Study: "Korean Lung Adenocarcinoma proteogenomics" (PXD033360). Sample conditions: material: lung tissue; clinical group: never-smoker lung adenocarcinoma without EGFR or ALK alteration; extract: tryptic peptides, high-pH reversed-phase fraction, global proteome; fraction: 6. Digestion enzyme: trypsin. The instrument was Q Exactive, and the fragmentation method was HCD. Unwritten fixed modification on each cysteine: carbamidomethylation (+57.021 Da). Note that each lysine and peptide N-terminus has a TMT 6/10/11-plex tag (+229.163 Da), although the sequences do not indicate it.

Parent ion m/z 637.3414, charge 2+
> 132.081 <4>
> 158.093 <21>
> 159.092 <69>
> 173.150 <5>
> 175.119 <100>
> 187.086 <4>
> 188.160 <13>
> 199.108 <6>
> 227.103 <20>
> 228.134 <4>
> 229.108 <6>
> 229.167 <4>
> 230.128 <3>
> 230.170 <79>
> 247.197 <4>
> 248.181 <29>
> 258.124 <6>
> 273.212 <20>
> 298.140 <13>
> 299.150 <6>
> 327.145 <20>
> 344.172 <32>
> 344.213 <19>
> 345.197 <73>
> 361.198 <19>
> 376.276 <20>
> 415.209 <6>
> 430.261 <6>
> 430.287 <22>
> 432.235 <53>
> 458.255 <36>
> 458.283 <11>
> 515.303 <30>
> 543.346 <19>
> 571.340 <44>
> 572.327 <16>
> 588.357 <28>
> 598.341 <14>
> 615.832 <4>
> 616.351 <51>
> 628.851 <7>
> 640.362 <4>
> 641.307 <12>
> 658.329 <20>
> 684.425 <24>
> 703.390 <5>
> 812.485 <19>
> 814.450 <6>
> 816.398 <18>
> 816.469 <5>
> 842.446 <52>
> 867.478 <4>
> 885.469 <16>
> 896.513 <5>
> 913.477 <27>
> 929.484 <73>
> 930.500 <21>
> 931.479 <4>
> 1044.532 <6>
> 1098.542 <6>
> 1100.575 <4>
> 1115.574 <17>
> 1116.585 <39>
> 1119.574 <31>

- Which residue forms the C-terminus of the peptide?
  That is arginine (R).

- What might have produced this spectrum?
  1) DIGTPEAWR	0.99

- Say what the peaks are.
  [(158.093, "y1-NH3"), (159.092, "imm(W)"), (175.119, "y1"), (199.108, "int TP"), (227.103, "int PE"), (230.128, "int AW-CO"), (230.170, "intact tag"), (258.124, "int AW"), (298.140, "int PEA"), (344.172, "y2-NH3"), (345.197, "b1"), (361.198, "y2"), (415.209, "y3-NH3"), (430.287, "a2"), (432.235, "y3"), (458.283, "b2"), (515.303, "b3"), (588.357, "a4"), (598.341, "b4-H2O"), (616.351, "b4"), (641.307, "y5-NH3"), (658.329, "y5"), (814.450, "a6"), (816.398, "y7"), (842.446, "b6"), (913.477, "b7"), (929.484, "y8")]
Likely co-fragmented peptide: NNIIQTWR, charge 2, m/z 637.36; its peaks: b2 458.255, b3 571.340, b4 684.425, y5 703.390, b5 812.485, y6 816.469